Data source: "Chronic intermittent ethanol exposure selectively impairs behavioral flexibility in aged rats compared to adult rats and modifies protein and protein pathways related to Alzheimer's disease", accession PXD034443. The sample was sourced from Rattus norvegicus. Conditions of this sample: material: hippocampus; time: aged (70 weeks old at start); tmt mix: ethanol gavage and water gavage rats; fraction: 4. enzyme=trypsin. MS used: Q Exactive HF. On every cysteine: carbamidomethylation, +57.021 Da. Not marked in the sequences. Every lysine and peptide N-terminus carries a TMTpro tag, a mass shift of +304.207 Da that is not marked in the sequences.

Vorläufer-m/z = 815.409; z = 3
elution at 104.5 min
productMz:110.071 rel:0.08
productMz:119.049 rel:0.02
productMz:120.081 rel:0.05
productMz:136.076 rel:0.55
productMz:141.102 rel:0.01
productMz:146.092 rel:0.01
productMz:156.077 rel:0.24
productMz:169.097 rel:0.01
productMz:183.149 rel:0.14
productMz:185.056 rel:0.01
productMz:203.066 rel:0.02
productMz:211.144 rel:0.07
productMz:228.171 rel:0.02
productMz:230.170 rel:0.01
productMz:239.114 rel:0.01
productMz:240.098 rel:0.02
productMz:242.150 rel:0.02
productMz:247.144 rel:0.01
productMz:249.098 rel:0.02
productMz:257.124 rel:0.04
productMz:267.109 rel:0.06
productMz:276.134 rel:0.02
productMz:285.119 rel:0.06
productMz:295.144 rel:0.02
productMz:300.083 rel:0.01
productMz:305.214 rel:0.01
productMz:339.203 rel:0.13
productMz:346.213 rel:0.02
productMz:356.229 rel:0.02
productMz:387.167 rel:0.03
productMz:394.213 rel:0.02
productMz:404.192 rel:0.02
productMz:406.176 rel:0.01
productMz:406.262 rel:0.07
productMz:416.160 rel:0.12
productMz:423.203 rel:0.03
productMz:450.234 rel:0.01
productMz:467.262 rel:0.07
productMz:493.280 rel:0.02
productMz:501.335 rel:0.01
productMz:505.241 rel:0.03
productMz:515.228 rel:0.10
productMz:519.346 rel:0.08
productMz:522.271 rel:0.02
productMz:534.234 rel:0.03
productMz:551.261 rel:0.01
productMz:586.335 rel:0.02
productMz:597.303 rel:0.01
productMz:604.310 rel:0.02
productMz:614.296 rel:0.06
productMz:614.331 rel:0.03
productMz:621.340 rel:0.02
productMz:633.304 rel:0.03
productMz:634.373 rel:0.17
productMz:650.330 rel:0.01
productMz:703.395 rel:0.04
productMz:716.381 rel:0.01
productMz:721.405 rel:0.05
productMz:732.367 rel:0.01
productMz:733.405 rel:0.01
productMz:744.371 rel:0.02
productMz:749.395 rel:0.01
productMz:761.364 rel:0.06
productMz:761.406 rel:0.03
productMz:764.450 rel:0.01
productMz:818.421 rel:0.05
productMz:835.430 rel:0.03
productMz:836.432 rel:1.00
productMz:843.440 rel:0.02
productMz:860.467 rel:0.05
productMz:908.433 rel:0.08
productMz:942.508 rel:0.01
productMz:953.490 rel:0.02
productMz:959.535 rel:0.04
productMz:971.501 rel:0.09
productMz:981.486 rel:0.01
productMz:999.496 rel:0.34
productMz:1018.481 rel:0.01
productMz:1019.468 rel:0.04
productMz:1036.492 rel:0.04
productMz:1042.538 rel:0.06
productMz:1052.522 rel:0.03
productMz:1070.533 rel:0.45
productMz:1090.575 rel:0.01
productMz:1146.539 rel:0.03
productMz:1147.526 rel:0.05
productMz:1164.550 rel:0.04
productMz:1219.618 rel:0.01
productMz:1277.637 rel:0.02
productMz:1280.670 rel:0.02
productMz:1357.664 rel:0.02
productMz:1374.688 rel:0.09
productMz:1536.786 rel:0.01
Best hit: TLDSDYAPLQQFFVVMEH [0.99]
Mods: only the fixed ones
Explained intensity: 88%
Bond coverage: 17 of 17
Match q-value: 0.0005
Source protein: Protein RUFY3 (Rufy3, Q5FVJ0)
Residues: 93-110
Taxon: Rattus norvegicus
Specificity: one end was not made by the enzyme
Order not fixed by the main ion series: none
Fragment annotation: imm H at 110.071; imm F at 120.081; imm Y at 136.076; internal-AP-CO at 141.102; y1 at 156.077; internal-AP at 169.097; internal-PL-CO at 183.149; internal-DS-H2O at 185.056; internal-DS at 203.066; internal-PL at 211.144; internal-LQ at 242.150; internal-FV at 247.144; internal-QQ at 257.124; y2-H2O at 267.109; internal-QF at 276.134; y2 at 285.119; internal-FF at 295.144; tag ion at 305.214; internal-PLQ at 339.203; internal-FVV at 346.213; internal-FFV at 394.213; internal-QQF at 404.192; b1 at 406.262; y3 at 416.160; internal-QFF at 423.203; internal-PLQQ at 467.262; internal-FFVV at 493.280; b2-H2O at 501.335; y4 at 515.228; b2 at 519.346; internal-QFFV at 522.271; internal-QQFF at 551.261; y5 at 614.296; internal-PLQQF at 614.331; b3 at 634.373; b4-H2O at 703.395; b4 at 721.405; y6 at 761.364; b5-H2O at 818.421; b5 at 836.432; y7 at 908.433; a6 at 971.501; b6-H2O at 981.486; b6 at 999.496; y8-H2O at 1018.481; y8-NH3 at 1019.468; y8 at 1036.492; a7 at 1042.538; b7-H2O at 1052.522; b7 at 1070.533; y9-H2O at 1146.539; y9-NH3 at 1147.526; y9 at 1164.550; y10 at 1277.637; b9 at 1280.670; y11-NH3 at 1357.664; y11 at 1374.688; b11 at 1536.786